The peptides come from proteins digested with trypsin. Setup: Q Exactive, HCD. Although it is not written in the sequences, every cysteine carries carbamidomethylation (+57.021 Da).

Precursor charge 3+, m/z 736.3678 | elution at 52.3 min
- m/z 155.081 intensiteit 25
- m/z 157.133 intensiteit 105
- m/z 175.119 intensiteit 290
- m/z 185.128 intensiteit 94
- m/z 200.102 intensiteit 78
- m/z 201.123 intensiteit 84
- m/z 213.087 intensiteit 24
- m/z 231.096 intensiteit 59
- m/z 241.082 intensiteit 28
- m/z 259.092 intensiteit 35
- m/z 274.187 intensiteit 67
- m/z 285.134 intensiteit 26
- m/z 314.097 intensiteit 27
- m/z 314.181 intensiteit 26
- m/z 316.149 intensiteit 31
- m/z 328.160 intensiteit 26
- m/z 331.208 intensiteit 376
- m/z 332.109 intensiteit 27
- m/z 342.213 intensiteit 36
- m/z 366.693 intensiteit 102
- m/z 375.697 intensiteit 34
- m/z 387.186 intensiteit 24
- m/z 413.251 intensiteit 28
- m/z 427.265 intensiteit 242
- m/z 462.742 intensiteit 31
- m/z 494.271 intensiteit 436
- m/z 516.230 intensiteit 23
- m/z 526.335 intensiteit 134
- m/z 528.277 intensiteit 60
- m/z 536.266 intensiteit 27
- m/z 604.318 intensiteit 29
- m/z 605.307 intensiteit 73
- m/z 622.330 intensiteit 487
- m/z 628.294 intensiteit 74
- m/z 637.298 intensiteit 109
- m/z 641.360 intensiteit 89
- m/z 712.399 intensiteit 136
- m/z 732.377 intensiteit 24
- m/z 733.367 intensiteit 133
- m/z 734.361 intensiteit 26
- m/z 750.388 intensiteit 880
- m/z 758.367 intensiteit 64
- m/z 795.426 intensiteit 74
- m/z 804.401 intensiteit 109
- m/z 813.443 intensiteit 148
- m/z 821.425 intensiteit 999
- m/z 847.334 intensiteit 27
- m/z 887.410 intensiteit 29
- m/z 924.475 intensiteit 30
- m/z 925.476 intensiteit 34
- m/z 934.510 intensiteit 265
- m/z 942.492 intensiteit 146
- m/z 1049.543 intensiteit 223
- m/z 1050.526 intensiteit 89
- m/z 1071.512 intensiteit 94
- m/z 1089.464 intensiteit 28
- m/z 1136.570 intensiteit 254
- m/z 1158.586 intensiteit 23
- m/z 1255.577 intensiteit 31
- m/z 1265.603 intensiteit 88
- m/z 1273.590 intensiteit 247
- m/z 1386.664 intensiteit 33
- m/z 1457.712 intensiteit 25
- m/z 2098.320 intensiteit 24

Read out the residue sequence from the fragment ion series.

For the precursor at m/z 736.3678 in charge state 3+, the neutral mass is 2206.082 Da.

The y series goes from the C-terminus, and its starting value is water plus a proton (19.018):
y1 175.119: +156.101 = R
y2 274.187: +99.068 = V
y3 331.208: +57.021 = G
y4 494.271: +163.063 = Y
y5 622.330: +128.059 = Q
y6 750.388: +128.058 = Q
y7 821.425: +71.037 = A
y8 934.510: +113.085 = L/I
y9 1049.543: +115.033 = D
y10 1136.570: +87.027 = S
y11 1265.603: +129.033 = E
Going from the last y ion to the whole peptide (MH+): 941.49 = an unresolved gap

b ladder from the N-terminus, baseline proton = 1.007:
b2 185.128: +184.121 = a mass that would fit A + L/I
b? 427.265: +242.137 = a mass that would fit E + L/I, or K + N
b? 526.335: +99.070 = V
b? 641.360: +115.025 = D
b? 712.399: +71.039 = A
b? 813.443: +101.044 = T
b? 942.492: +129.049 = E
b? 1273.590: +331.098 = an unresolved gap
b? 1386.664: +113.074 = L/I
b? 1457.712: +71.048 = A

Together the steps give [184.121][242.137]VDATEESDLAQQYGVR, with each open stretch written as its mass. Read L as L or I.

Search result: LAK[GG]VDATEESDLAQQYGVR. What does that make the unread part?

184.121: LA, 184.121 by calculation
242.137: K[GG], 242.138 by calculation
Peptide mass: 2206.087 Da (calculated).

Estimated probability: 99%
Peak identities: a2 at 157.133, y1 at 175.119, b2 at 185.128, internal-AQ at 200.102, internal-TE-H2O at 213.087, internal-TE at 231.096, internal-EE-H2O at 241.082, internal-EE at 259.092, y2 at 274.187, internal-ESD-H2O at 314.097, y3-NH3 at 314.181, internal-SDL at 316.149, internal-AQQ at 328.160, y3 at 331.208, internal-ESD at 332.109, internal-K[GG]V at 342.213, y6 2+ at 375.697, internal-VDAT at 387.186, internal-AK[GG]V at 413.251, b3 at 427.265, b8-H2O 2+ at 462.742, y4 at 494.271, b4 at 526.335, internal-AK[GG]VD at 528.277, b9 2+ at 536.266, y5-NH3 at 605.307, y5 at 622.330, b11-H2O 2+ at 628.294, b11 2+ at 637.298, b5 at 641.360, b6 at 712.399, y6-NH3 at 733.367, y6 at 750.388, y7-NH3 at 804.401, b7 at 813.443, y7 at 821.425, b8-H2O at 924.475, b8-H2O isotope at 925.476, y8 at 934.510, b8 at 942.492, y9 at 1049.543, y10 at 1136.570, b11-H2O at 1255.577, y11 at 1265.603, b11 at 1273.590, b12 at 1386.664, b13 at 1457.712